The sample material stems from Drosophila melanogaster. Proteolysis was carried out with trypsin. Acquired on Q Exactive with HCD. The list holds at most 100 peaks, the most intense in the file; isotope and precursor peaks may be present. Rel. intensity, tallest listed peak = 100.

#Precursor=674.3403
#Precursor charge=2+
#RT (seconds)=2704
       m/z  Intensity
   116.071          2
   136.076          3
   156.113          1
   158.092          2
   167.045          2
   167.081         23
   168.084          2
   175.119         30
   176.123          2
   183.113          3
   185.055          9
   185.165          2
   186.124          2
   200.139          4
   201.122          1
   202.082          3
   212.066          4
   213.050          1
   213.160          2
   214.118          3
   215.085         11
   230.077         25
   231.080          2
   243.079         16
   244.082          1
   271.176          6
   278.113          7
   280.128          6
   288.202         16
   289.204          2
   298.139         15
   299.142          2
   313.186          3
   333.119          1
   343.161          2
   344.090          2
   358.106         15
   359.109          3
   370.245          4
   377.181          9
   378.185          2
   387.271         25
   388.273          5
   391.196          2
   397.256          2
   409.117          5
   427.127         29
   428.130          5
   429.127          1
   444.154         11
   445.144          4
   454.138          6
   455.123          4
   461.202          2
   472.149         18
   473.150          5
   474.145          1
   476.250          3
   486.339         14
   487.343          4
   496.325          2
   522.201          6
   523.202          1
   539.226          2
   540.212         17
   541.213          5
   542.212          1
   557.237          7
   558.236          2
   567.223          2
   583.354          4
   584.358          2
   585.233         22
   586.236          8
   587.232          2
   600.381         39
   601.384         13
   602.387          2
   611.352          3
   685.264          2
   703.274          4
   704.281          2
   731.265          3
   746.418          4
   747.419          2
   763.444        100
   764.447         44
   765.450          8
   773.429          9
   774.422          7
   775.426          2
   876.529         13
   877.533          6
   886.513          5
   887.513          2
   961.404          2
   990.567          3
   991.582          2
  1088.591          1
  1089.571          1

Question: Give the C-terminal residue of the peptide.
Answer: R (arginine).

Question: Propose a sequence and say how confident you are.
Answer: [Gln->pyro-Glu]-QMDNIYNVVIR
Conf.: confident

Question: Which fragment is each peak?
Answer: imm. Y 136.076, y(1)-NH3 158.092, y(1) 175.119, y(1) isotope 176.123, int(VI-CO) 185.165, int(NV-CO) 186.124, int(DN-CO) 202.082, int(VI) 213.160, int(NV) 214.118, a(2) 215.085, int(DN) 230.077, int(DN) isotope 231.080, b(2) 243.079, b(2) isotope 244.082, y(2)-NH3 271.176, int(YN) 278.113, y(2) 288.202, y(2) isotope 289.204, int(NVV) 313.186, int(DNI) 343.161, b(3) 358.106, b(3) isotope 359.109, y(3)-NH3 370.245, int(YNV) 377.181, int(YNV) isotope 378.185, y(3) 387.271, y(3) isotope 388.273, int(NIY) 391.196, a(4) 444.154, b(4)-H2O 454.138, b(4)-NH3 455.123, b(4) 472.149, b(4) isotope 473.150, int(YNVV) 476.250, y(4) 486.339, y(4) isotope 487.343, a(5) 557.237, a(5) isotope 558.236, b(5)-H2O 567.223, y(5)-NH3 583.354, y(5)-NH3 isotope 584.358, b(5) 585.233, b(5) isotope 586.236, y(5) 600.381, y(5) isotope 601.384, y(5) 2nd isotope 602.387, b(6)-NH3 731.265, y(6)-NH3 746.418, y(6)-NH3 isotope 747.419, y(6) 763.444, y(6) isotope 764.447, y(6) 2nd isotope 765.450, y(7) 876.529, y(7) isotope 877.533, b(8) 961.404, y(8) 990.567

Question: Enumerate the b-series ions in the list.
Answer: b2, b3, b4, b5 and b8.